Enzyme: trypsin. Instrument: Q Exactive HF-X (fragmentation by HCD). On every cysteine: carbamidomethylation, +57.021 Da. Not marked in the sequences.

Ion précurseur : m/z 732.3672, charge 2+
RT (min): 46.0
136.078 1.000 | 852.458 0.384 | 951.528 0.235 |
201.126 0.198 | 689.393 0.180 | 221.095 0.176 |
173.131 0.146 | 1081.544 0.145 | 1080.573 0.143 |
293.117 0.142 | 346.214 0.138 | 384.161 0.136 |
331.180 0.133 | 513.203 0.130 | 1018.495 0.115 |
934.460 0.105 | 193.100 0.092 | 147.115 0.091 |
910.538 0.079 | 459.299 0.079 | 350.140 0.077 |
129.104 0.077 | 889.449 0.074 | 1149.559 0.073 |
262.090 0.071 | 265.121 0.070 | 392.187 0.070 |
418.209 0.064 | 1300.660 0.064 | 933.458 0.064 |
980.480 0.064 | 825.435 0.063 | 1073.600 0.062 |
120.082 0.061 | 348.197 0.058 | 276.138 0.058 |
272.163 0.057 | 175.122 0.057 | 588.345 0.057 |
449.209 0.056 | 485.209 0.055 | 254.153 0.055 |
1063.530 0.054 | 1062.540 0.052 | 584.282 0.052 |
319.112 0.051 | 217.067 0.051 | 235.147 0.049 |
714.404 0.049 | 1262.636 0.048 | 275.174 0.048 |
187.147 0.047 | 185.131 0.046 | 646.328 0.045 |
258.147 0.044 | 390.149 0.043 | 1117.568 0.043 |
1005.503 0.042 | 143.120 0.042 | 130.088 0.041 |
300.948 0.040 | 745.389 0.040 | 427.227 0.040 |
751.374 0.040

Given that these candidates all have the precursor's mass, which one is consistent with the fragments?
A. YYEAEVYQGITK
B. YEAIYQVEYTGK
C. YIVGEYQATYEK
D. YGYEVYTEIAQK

Option D.

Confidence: 99%
Interpreted peaks: 147.115 y(1), 275.174 y(2), 346.214 y(3), 459.299 y(4), 588.345 y(5), 689.393 y(6), 852.458 y(7), 951.528 y(8), 1080.573 y(9), 1300.660 y(11), 221.095 b(2), 384.161 b(3), 513.203 b(4), 129.104 y(1)-18, 130.088 y(1)-17, 258.147 y(2)-17, 193.100 a(2), 485.209 a(4), 185.131 int IA, 265.121 int YT, 293.117 int YE, 350.140 int GYE, 392.187 int YEV, 449.209 int GYEV, 136.078 imm(Y)